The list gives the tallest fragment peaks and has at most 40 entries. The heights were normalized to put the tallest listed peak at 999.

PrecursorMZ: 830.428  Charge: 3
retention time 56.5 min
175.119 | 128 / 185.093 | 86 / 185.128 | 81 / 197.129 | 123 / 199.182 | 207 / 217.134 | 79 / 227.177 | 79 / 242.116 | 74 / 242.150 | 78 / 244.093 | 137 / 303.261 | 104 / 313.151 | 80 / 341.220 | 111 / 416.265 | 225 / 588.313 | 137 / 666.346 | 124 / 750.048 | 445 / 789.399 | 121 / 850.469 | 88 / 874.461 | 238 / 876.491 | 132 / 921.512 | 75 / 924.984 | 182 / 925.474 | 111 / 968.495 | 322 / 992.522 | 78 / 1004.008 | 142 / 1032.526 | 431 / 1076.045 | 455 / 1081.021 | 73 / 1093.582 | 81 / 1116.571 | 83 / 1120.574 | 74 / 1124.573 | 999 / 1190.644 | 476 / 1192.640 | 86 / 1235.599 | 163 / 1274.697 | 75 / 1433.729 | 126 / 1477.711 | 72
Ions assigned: 175.119 y1 | 416.265 y3 | 588.313 y5 | 789.399 y13²⁺ | 874.461 y15²⁺ | 924.984 y16²⁺ | 968.495 y17²⁺ | 1004.008 y18²⁺ | 1032.526 y19²⁺ | 1076.045 y20²⁺ | 1124.573 y21²⁺ | 750.048 y21³⁺ | 242.150 b3 | 1120.574 b22-H2O²⁺ | 185.093 PS internal | 185.128 AL internal | 197.129 VP internal | 242.116 PSG internal | 313.151 PSGA internal
Peptide call: AAVPSGASTGIYEALELRDGDK(prop)GR (40%)

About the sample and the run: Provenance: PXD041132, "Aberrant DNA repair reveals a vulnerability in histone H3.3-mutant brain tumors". Material from Homo sapiens was analysed. Experimental condition: strain: U2OS; material: cells (histone gel bands from total extract). Protein cleavage by trypsin. Run on Q Exactive HF, fragmented with HCD.